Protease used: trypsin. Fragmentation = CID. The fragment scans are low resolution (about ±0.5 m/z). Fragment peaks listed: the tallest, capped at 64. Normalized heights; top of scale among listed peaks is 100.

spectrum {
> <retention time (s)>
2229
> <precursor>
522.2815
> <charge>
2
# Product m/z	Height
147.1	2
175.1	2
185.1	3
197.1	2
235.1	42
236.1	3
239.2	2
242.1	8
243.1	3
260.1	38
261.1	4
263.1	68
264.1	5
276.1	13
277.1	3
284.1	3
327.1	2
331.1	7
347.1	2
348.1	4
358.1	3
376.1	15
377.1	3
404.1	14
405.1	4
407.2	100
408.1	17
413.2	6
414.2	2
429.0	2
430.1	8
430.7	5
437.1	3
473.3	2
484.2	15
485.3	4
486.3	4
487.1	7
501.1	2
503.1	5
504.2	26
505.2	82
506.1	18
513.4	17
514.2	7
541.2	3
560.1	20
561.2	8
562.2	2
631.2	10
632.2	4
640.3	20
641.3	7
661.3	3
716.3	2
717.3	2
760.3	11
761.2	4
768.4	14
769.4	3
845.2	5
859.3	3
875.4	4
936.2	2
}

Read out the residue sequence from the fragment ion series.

Precursor m/z = 522.2815, charge = 2+, neutral mass = 1042.548 Da.

Start at 19.018 (water plus a proton) and follow the y series from the C-terminus:
y2 276.1: +257.1 = a gap, perhaps A + W, or C(+57.02) + P, or E + K/Q, or R + T
y3 404.1: +128.0 = K/Q
y4 503.1: +99.0 = V
y5 560.1: +57.0 = G
y6 631.2: +71.1 = A
y7 760.3: +129.1 = E
y8 859.3: +99.0 = V
Delta (MH+ - last y): 184.3 = a gap, perhaps A + L/I, or P + S

Beginning at a proton (1.007), read the b ions from the N-terminus:
b2 185.1: +184.1 = a gap, perhaps A + L/I, or P + S
b3 284.1: +99.0 = V
b4 413.2: +129.1 = E
b5 484.2: +71.0 = A
b6 541.2: +57.0 = G
b7 640.3: +99.1 = V
b8 768.4: +128.1 = K/Q
The whole peptide (MH+ - H2O) lies 257.1 above the last b ion, matching a gap, perhaps A + W, or C(+57.02) + P, or E + K/Q, or R + T

That gives [184.1 Da]VEAGV(K/Q)[257.1 Da]; these steps do not settle the rest.

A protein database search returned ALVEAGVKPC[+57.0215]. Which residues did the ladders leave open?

184.1 Da is AL, whose residues add up to 184.121.
257.1 Da is PC[+57.0215], whose residues add up to 257.083.
Its calculated mass is 1042.548 Da, and the precursor gives 1042.548.

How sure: 99%
Marked peaks: y2 276.1 | y3 404.1 | y4 503.1 | y5 560.1 | y6 631.2 | y7 760.3 | y8 859.3 | y8^2 430.1 | b2 185.1 | b3 284.1 | b4 413.2 | b5 484.2 | b6 541.2 | b7 640.3 | b8 768.4 | prec-H2O^2 513.4 | y3 M+1 405.1 | b4 M+1 414.2 | b5 M+1 485.3 | y5 M+1 561.2 | y6 M+1 632.2 | b7 M+1 641.3 | y7 M+1 761.2 | b8 M+1 769.4